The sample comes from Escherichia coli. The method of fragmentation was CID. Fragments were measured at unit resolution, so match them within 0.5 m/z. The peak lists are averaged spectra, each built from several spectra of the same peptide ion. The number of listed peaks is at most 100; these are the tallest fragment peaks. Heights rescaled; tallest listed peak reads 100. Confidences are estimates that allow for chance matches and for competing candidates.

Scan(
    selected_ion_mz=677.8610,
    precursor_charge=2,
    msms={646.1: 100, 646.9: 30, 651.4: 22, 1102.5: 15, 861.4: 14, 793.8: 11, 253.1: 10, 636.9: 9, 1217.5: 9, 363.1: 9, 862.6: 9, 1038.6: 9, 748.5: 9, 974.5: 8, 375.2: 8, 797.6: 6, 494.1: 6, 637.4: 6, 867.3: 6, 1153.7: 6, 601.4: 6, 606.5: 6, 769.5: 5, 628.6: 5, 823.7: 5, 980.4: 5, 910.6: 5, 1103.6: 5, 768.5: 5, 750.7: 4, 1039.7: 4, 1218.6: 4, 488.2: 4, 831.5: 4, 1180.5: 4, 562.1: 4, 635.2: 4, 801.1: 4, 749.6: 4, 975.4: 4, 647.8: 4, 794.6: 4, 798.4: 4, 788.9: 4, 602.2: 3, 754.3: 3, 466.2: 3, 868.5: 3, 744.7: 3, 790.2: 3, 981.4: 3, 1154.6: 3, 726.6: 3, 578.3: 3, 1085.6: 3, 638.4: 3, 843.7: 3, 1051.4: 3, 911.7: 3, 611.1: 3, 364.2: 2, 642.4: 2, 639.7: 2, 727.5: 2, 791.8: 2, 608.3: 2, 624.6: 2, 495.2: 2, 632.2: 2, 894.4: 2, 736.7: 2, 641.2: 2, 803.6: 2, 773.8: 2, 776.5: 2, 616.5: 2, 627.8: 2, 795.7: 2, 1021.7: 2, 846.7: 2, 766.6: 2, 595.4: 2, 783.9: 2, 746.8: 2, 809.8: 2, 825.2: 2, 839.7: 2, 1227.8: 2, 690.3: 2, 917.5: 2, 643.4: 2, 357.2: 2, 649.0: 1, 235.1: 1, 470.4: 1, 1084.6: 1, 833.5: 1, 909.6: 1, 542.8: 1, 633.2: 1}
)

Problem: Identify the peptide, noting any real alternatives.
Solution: HDQLLM[+15.9949]LIAER - firm

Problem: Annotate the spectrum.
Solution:
253.1,b2
363.1,b3-H2O
375.2,y3
466.2,a4
488.2,y4
494.1,b4
495.2,b4 isotope
601.4,y5
748.5,y6
749.6,y6 isotope
754.3,b6
861.4,y7
862.6,y7 isotope
867.3,b7
974.5,y8
975.4,y8 isotope
980.4,b8
981.4,b8 isotope
1051.4,b9
1085.6,y9-NH3
1102.5,y9
1103.6,y9 isotope
1180.5,b10
1217.5,y10
1218.6,y10 isotope

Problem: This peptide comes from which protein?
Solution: HTH-type transcriptional repressor CsqR (csqR, P32144), residues 12 to 22.

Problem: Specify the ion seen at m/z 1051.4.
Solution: That's b9 at m/z 1051.4, in other words the first 9 residues (HDQLLMLIA), charge 1+.